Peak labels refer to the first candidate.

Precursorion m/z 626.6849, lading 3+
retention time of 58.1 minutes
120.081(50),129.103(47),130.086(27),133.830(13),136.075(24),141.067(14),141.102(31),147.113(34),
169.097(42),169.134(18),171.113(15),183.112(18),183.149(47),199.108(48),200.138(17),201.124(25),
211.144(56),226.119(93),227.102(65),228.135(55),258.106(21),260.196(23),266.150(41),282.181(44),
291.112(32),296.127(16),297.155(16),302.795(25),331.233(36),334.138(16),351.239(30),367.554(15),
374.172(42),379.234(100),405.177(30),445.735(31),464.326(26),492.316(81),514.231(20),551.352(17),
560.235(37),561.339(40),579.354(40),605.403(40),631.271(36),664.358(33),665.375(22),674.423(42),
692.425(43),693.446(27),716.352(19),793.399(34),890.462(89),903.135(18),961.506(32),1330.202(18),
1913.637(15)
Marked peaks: [(120.081, "immonium F"), (129.103, "y1-H2O"), (130.086, "y1-NH3"), (141.102, "internal PA-CO"), (147.113, "y1"), (169.097, "internal PA"), (183.112, "internal LS-H2O"), (183.149, "a2"), (199.108, "internal PE-CO"), (201.124, "internal LS"), (211.144, "b2"), (226.119, "internal PQ"), (227.102, "internal PE"), (258.106, "internal ADA"), (260.196, "y2"), (266.150, "internal PPA"), (282.181, "internal PAI"), (297.155, "internal PQA"), (331.233, "y3"), (334.138, "internal FAD"), (351.239, "a4"), (374.172, "internal PEF"), (379.234, "b4"), (405.177, "internal FADA"), (445.735, "y8++"), (464.326, "a5"), (492.316, "b5"), (560.235, "internal PEFAD"), (605.403, "b6"), (631.271, "internal PEFADA"), (664.358, "y6"), (674.423, "b7-H2O"), (692.425, "b7"), (793.399, "y7"), (890.462, "y8"), (961.506, "y9")]
Proposed peptide: LPPAILSPQAPEFADALK - secure
Formula: C88H140N20O25; Share of listed intensity explained: 76%; Bond coverage: 12 of 17; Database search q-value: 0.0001; Source protein: Laccase abr2 (abr2, E9RBR0); Observed mass: 1877.033 Da; Termini: one end was not made by the enzyme

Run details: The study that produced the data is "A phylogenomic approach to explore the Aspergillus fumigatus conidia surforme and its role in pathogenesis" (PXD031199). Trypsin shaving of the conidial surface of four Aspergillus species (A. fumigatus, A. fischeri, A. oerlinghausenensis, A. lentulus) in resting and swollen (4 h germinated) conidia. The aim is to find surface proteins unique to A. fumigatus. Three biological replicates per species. Experimental condition: material: conidial surface peptides (trypsin shaving); medium: potato dextrose agar. Peptides were produced with trypsin as the protease. Spectra from Q Exactive HF.